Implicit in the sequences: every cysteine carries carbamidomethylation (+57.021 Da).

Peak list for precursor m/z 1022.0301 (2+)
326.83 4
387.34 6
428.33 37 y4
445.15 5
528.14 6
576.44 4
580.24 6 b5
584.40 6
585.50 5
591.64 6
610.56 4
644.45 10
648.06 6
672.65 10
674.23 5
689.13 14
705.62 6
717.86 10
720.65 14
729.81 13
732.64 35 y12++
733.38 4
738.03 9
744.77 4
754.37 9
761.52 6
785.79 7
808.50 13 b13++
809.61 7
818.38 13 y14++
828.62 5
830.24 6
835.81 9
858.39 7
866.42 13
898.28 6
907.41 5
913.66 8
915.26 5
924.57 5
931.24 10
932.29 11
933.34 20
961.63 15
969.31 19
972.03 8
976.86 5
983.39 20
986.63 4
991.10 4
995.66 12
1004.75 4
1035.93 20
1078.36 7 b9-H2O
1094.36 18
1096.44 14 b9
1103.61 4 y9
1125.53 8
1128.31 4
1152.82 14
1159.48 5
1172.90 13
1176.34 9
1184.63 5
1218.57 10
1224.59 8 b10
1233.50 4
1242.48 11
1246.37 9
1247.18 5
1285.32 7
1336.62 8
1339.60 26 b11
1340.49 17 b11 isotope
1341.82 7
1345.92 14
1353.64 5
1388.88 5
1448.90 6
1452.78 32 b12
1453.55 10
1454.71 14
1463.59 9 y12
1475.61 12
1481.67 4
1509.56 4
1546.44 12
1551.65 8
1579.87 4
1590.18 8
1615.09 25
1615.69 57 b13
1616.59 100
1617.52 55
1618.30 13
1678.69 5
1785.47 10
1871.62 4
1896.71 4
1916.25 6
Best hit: FFLGDLCSRQDLYPALK (99%)
Elemental formula: C94H143N23O26S
Theoretical neutral mass: 2042.0295 Da
Error: +7.9 ppm
Cleavages seen: 8 of 16
Protein: Sterol-4-alpha-carboxylate 3-dehydrogenase, decarboxylating (NSDHL, Q15738)
Position in protein: 80-96
Observed mass: 2042.046 Da

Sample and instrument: Sample source (organism): Homo sapiens. The sample: material: cultured cells; health: colorectal cancer; mixed cell lines: SW480 (non-metastatic) and SW620 (metastatic). Protease for the digest: trypsin. Mass spectrometer used: LTQ Orbitrap Velos. Low-resolution MS/MS; allow 0.5 m/z on fragment masses.